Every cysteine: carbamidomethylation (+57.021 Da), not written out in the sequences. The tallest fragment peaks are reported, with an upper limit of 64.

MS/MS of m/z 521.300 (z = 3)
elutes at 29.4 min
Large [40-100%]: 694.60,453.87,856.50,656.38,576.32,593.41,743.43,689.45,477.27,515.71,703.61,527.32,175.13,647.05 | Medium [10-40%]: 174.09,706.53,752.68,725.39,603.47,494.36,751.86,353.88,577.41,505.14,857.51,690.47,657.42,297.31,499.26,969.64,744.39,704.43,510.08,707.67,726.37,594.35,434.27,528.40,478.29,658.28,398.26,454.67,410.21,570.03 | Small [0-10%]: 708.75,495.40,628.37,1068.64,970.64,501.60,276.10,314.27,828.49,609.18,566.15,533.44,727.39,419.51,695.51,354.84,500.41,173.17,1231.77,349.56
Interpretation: RLGAEESIIVYRR
Probability correct: 99%
Elemental formula: C68H116N22O20 | Matched intensity: 66%
Matched peaks:
175.13 → y1
314.27 → y2-NH3
353.88 → y5^2
398.26 → b4
410.21 → y6^2
453.87 → y7^2
494.36 → y3
495.40 → y3 iso1
515.71 → parent-H2O^3
527.32 → b5
528.40 → b5 iso1
593.41 → y4
594.35 → y4 iso1
647.05 → y11^2
656.38 → b6
657.42 → b6 iso1
689.45 → y5-NH3
690.47 → y5-NH3 iso1
694.60 → b12^2
703.61 → y12^2
706.53 → y5
707.67 → y5 iso1
725.39 → b7-H2O
726.37 → b7-H2O iso1
743.43 → b7
744.39 → b7 iso1
856.50 → b8
857.51 → b8 iso1
969.64 → b9
970.64 → b9 iso1
1068.64 → b10
1231.77 → b11

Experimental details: The sample material stems from Cutibacterium granulosum DSM 20700. Digestion of the proteins employed trypsin. The instrument was Orbitrap Fusion Lumos, and the fragmentation method was CID. Low-resolution MS/MS; allow 0.5 m/z on fragment masses.